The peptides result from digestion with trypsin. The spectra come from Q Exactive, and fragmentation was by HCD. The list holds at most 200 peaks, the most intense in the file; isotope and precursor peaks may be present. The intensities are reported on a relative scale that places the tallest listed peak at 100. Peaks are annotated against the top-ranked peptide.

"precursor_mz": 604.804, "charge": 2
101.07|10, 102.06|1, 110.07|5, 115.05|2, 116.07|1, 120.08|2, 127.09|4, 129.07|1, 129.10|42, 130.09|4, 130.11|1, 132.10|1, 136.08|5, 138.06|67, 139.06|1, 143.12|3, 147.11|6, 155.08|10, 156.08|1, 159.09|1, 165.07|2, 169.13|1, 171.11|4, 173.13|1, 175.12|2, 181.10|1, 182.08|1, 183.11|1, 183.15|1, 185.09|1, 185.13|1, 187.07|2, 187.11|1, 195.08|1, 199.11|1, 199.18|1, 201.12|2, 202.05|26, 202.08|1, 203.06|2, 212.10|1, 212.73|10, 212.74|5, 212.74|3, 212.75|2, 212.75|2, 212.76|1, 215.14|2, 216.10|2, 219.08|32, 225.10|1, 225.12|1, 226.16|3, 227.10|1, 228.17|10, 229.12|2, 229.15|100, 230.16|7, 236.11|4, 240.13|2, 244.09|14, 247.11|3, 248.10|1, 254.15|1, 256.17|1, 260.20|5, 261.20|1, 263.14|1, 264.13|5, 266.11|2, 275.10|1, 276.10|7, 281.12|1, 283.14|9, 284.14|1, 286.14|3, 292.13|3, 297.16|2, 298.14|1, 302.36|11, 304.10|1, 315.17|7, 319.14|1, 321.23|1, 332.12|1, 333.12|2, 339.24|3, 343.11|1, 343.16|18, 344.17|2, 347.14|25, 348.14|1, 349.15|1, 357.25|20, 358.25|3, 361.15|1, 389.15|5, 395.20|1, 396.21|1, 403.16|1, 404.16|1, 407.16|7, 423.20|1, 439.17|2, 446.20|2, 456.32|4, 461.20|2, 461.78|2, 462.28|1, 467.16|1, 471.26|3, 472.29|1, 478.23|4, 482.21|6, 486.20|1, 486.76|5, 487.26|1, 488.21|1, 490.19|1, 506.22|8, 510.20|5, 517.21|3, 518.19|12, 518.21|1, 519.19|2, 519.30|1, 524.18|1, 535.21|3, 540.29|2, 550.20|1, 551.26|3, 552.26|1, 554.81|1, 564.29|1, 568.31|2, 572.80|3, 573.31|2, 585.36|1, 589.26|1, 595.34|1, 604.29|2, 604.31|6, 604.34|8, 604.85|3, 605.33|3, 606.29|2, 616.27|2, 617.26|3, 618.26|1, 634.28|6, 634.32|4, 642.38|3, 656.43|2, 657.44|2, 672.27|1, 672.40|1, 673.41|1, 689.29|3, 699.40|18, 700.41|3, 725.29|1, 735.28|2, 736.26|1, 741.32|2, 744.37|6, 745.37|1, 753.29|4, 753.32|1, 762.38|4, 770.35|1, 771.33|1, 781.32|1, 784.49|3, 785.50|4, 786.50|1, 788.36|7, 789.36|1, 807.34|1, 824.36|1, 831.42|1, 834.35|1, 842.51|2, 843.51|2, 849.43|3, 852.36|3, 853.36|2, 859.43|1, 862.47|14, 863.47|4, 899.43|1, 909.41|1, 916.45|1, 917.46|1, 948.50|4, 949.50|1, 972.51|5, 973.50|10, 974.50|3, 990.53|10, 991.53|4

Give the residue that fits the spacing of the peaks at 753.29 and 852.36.
Subtraction gives 99.07, which matches the residue mass of valine (V) (99.07).

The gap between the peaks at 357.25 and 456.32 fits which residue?
Gap 99.07: valine (V), residue mass 99.07.

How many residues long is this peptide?
Length: 11 residues.

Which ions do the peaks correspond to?
Imm-Q at 101.07, Imm-E at 102.06, y1 at 132.10, Imm-Y at 136.08, b2-CH4SO at 155.08, b2 at 219.08, y2 at 229.15, y2 isotope at 230.16, int. GGE at 244.09, b3-CH4SO at 283.14, b3-CH4SO isotope at 284.14, int. GEV at 286.14, a3 at 319.14, y3-H2O at 339.24, int. GGEV at 343.16, int. GGEV isotope at 344.17, b3 at 347.14, b3 isotope at 348.14, int. QYG at 349.15, y3 at 357.25, y3 isotope at 358.25, int. YGGE at 407.16, int. M(+15.99)QY at 439.17, b4-CH4SO at 446.20, y4 at 456.32, a4 at 482.21, y9-H2O 2+ at 486.76, y9-H2O 2+ isotope at 487.26, b4 at 510.20, b5-NH3 at 550.20, precursor-CH4SO 2+ at 572.80, precursor-CH4SO 2+ isotope at 573.31, y5 at 585.36, y6 at 642.38, b7-CH4SO at 689.29, y7 at 699.40, y7 isotope at 700.41, a7 at 725.29, b7-H2O at 735.28, b7-NH3 at 736.26, b7 at 753.29, b8-CH4SO at 788.36, b8-CH4SO isotope at 789.36, a8 at 824.36, b8-H2O at 834.35, b8 at 852.36, b8 isotope at 853.36, y8 at 862.47, y8 isotope at 863.47, b9-CH4SO at 916.45, b9-CH4SO isotope at 917.46, y9-H2O at 972.51, y9-NH3 at 973.50, y9-NH3 isotope at 974.50, y9 at 990.53, y9 isotope at 991.53

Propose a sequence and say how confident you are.
AM(+15.99)QYGGEVKPL (0.99)

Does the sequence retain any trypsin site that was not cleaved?
The peptide contains none.

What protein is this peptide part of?
Aspartyl/asparaginyl beta-hydroxylase domain-containing protein (C3928_12660, A0A2S6EXJ3), residues 227 to 237; the same sequence is also encoded elsewhere (other genes: 5).

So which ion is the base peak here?
At m/z 229.15 the ion is y2, which denotes the last 2 residues (PL), charge 1+.

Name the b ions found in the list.
b2, b3, b4, b7 and b8.